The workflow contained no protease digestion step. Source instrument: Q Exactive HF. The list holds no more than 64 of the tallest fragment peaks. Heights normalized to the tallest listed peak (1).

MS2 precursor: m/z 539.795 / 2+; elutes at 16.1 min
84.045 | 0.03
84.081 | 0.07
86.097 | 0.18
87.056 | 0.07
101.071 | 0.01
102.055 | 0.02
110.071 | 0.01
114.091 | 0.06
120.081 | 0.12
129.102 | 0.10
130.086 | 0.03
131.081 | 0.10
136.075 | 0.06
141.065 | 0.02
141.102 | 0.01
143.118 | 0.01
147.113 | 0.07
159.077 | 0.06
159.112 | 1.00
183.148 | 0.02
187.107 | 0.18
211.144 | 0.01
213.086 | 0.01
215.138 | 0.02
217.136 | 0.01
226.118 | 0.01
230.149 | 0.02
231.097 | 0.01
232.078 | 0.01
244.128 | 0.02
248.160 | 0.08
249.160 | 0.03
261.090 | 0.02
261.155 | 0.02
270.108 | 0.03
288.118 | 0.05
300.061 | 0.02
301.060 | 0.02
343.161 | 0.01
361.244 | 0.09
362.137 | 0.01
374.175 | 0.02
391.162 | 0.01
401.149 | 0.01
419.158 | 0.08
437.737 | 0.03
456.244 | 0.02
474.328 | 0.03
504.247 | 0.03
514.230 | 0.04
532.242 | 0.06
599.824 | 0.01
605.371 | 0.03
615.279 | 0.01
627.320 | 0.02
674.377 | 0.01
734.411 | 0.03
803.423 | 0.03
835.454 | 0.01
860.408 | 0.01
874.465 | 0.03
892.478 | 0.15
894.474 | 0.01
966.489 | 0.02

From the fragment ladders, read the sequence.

Taking the precursor at m/z 539.795 with its charge of 2+, we get a neutral mass of 1077.575 Da.

The y series is read from the C-terminus and starts from water plus a proton (19.018):
y1 147.113: +128.095 = K
y2 248.160: +101.047 = T
y3 361.244: +113.084 = L/I
y4 474.328: +113.084 = L/I
y5 605.371: +131.043 = M
y6 734.411: +129.040 = E
y7 835.454: +101.043 = T
y8 892.478: +57.024 = G
Beyond the last y ion, up to the whole peptide (MH+): 186.10 = a mass that would fit S + V

We read the b series from the N-terminus, starting from a proton (1.007):
b2 187.107: +186.100 = a mass that would fit S + V
b3 244.128: +57.021 = G

That gives {186.100}GTEMLLTK; these steps do not settle the rest. I and L are not distinguished.

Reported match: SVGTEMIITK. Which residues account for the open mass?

186.100: SV, 186.100 by calculation
Its calculated mass is 1077.574 Da, and the precursor gives 1077.575.

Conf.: 0.99
Peak identities: 84.045 Imm-E-H2O; 84.081 Imm-K-NH3; 86.097 Imm-L/I; 102.055 Imm-E; 129.102 y1-H2O; 130.086 y1-NH3; 131.081 internal GT-CO; 141.065 internal GT-H2O; 147.113 y1; 159.077 internal GT; 159.112 a2; 187.107 b2; 213.086 internal TE-H2O; 215.138 internal IT; 226.118 b3-H2O; 230.149 y2-H2O; 231.097 internal TE; 244.128 b3; 248.160 y2; 261.090 internal EM; 270.108 internal GTE-H2O; 288.118 internal GTE; 361.244 y3; 362.137 internal TEM; 374.175 internal EMI; 419.158 internal GTEM; 437.737 y8-H2O(2+); 474.328 y4; 605.371 y5; 734.411 y6; 835.454 y7; 874.465 y8-H2O; 892.478 y8